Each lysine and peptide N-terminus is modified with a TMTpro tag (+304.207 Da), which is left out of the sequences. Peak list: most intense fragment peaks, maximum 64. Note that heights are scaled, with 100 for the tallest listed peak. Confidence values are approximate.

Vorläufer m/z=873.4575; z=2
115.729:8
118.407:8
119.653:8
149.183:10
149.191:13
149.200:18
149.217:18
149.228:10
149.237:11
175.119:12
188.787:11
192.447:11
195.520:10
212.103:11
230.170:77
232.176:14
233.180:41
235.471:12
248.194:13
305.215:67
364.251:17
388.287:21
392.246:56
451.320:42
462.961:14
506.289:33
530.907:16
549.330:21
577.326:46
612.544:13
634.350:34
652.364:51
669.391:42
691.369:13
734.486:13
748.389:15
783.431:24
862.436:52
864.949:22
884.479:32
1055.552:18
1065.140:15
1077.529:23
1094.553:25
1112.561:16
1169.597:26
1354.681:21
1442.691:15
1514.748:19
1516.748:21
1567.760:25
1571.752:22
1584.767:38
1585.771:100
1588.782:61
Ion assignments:
451.32,y1 +K
669.39,y2 +W[Dioxidation]
783.43,y3 +N
884.48,y4 +T
1055.55,y6 +GN
1112.56,y7 +G
1169.60,y8 +G
1354.68,y11 +GGA
392.25,b1 +S
506.29,b3 +GG
577.33,b4 +A
634.35,b5 +G
691.37,b6 +G
748.39,b7 +G
862.44,b8 +N
1077.53,b10 +TN
652.36,y2-NH3
1094.55,y7-H2O
364.25,a1
549.33,a4
864.95,precursor-NH3++
305.22,intact tag
Peptide call: SGGAGGGNTNW[Dioxidation]K, 0.90
Modifications: dioxidation on W11 | Monoisotopic mass: 1744.8990 Da | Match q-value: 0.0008 | Protein's organism: Mus musculus

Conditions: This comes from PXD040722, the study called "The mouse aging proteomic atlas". Sample organism: Mus musculus. Conditions of this sample: strain: C57BL/6J; genotype: wild type; mixed in run: ages 6, 15, 24 and 30 months. Enzymatic digestion was performed using trypsin. Instrument used: Orbitrap Fusion Lumos.